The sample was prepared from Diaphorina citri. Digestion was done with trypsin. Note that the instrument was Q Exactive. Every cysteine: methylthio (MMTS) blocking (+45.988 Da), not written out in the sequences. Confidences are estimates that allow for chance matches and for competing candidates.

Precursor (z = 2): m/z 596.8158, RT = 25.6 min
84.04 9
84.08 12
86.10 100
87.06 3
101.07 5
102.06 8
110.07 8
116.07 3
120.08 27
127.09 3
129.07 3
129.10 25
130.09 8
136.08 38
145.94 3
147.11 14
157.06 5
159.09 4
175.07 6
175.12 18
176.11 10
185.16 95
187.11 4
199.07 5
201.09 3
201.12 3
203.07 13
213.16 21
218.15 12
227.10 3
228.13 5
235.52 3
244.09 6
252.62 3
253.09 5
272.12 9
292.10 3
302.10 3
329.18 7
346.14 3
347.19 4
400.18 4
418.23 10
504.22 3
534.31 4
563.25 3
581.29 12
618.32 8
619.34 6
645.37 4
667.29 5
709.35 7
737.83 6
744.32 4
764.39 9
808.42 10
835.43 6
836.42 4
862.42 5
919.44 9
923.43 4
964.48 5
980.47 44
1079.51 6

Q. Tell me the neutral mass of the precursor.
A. 1191.617 Da, which is the difference m/z − 1.00728 multiplied by 2.

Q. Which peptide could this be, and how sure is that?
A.
1. LVGDVQYAEAK, probability 0.99

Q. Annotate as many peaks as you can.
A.
| m/z | ion |
|---|---|
| 86.10 | imm. L/I |
| 185.16 | a2 |
| 980.47 | y9 |
| 136.08 | imm. Y |
| 129.10 | y1-18 |
| 213.16 | b2 |
| 147.11 | y1 |
| 581.29 | y5 |
| 218.15 | y2 |
| 84.08 | imm. K-17 |
| 418.23 | y4 |
| 808.42 | y7 |
| 272.12 | internal VGD |
| 84.04 | imm. E-18 |
| 130.09 | y1-17 |
| 102.06 | imm. E |
| 329.18 | y3-18 |
| 709.35 | y6 |
| 228.13 | internal VQ |
| 101.07 | imm. Q |
| 347.19 | y3 |
| 400.18 | internal GDVQ |
| 201.12 | y2-17 |
| 201.09 | internal AE |

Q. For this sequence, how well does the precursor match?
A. With a calculated m/z of 596.8141, the error comes to +2.9 ppm.

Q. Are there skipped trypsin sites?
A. No.

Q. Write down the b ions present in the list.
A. b2.

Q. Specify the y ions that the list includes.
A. y1, y2, y3, y4, y5, y6, y7 and y9.